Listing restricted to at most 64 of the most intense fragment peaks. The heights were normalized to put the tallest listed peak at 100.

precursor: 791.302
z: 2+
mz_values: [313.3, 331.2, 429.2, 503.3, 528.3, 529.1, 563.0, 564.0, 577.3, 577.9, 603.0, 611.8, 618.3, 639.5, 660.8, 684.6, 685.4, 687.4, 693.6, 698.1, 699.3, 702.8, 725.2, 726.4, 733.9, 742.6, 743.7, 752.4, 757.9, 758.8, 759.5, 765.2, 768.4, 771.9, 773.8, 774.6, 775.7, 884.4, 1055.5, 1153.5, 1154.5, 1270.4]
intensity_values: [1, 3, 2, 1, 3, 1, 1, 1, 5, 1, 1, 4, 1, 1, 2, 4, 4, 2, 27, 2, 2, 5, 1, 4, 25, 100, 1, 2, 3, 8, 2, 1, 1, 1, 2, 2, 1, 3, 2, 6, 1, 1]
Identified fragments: y7 (884.4), y10 +PGD (1153.5), y10^2 (577.3), y11^2 +S[Phospho] (660.8), b6 (698.1), y6-98 (687.4), y10-98 (1055.5), y10-98^2 (528.3), y11-98^2 (611.8), y12-98^2 (685.4), b3-98 (331.2), b7-98 (699.3), parent-98^2 (742.6), y10 iso1 (1154.5)
Candidate peptides:
  NFS[Phospho]PGDVS[Phospho]DREAK	99%
Elemental formula: C59H94N18O29P2; Theoretical neutral mass: 1580.5909 Da; Explained intensity: 57%; Bond coverage: 3 of 12; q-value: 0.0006; Measured neutral mass: 1580.589 Da

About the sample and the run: The sample was taken from Arabidopsis thaliana. Conditions of this sample: material: guard cell protoplasts; extract: phosphopeptides (HAMMOC enrichment). Protein digestion was performed with trypsin. The measurements were made on LTQ Orbitrap. The fragment scans are low resolution (about ±0.5 m/z).